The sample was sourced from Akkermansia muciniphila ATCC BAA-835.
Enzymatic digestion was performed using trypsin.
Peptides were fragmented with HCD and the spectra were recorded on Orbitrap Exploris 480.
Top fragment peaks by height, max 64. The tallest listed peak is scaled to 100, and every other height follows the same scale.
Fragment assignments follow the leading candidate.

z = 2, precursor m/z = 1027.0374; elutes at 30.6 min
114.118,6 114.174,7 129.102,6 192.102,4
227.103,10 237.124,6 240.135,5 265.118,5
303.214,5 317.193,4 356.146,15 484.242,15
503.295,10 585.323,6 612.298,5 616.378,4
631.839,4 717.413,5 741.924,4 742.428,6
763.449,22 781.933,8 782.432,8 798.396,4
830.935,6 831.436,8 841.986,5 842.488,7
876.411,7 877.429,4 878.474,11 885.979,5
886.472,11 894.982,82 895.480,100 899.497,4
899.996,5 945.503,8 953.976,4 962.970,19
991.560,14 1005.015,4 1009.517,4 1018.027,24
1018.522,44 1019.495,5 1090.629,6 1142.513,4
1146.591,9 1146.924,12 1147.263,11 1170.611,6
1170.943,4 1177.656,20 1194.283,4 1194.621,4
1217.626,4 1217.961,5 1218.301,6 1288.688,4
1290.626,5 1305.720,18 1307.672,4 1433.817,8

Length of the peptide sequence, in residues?
Length: 17 residues.

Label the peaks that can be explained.
895.480 y15^2 isotope | 894.982 y15^2 | 1018.522 prec-NH3^2 | 1018.027 prec-H2O^2 | 763.449 y6 | 1177.656 y10 | 1305.720 y11 | 356.146 int(PEE) | 484.242 int(PEEK) | 991.560 y8 | 886.472 y15-NH3^2 | 878.474 y7 | 227.103 int(PE) | 503.295 y4 | 782.432 y13^2 isotope | 1433.817 y12 | 945.503 y16^2 | 781.933 y13^2 | 876.411 b7 | 237.124 a2 | 129.102 y1-H2O | 1090.629 y9 | 303.214 y2 | 885.979 y15-H2O^2 | 1290.626 b11 | 612.298 int(PEEKQ) | 265.118 b2 | 717.413 y12^2 | 953.976 b16^2 | 1288.688 y11-NH3 | 616.378 y5

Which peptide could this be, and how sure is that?
  YTPEEKQSVLDFIAERK: 99%

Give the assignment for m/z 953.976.
The ion b16^2 accounts for m/z 953.976: the first 16 residues (YTPEEKQSVLDFIAER), charge 2+.

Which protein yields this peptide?
Transposase IS3/IS911 family protein (Amuc_0127, B2ULS7), residues 13 to 29.

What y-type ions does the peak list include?
y2, y4, y5, y6, y7, y8, y9, y10, y11, y12, y13, y15 and y16.

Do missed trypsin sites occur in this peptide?
It contains 2, located after K6 and R16.